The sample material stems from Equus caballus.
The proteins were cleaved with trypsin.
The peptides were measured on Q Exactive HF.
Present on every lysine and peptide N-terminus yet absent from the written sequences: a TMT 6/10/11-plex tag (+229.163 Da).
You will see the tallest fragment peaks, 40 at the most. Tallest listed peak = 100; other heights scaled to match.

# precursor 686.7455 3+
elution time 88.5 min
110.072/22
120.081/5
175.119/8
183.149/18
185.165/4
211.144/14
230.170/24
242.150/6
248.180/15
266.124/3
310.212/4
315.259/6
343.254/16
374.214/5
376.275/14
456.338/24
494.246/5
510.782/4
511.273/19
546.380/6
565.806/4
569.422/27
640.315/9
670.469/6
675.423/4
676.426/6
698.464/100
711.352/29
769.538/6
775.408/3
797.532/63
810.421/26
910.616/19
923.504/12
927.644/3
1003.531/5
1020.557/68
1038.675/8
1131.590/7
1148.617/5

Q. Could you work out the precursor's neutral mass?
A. Subtract 1.00728 from the m/z and multiply the result by 3: 2057.215 Da.

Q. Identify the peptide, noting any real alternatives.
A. ILIEVLQPLVAEHQAR
Certainty: 0.99

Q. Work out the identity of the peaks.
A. 175.119 [y1]; 374.214 [y3]; 511.273 [y4]; 640.315 [y5]; 711.352 [y6]; 810.421 [y7]; 923.504 [y8]; 1020.557 [y9]; 510.782 [y9^2]; 1148.617 [y10]; 343.254 [b1]; 456.338 [b2]; 569.422 [b3]; 698.464 [b4]; 797.532 [b5]; 910.616 [b6]; 1038.675 [b7]; 494.246 [y4-NH3]; 1003.531 [y9-NH3]; 1131.590 [y10-NH3]; 565.806 [y10-H2O^2]; 315.259 [a1]; 670.469 [a4]; 769.538 [a5]; 183.149 [int. PL-CO]; 211.144 [int. PL]; 242.150 [int. LQ]; 266.124 [int. HQ]; 310.212 [int. PLV]; 110.072 [H immonium]; 230.170 [whole tag]

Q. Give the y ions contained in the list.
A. y1, y3, y4, y5, y6, y7, y8, y9 and y10.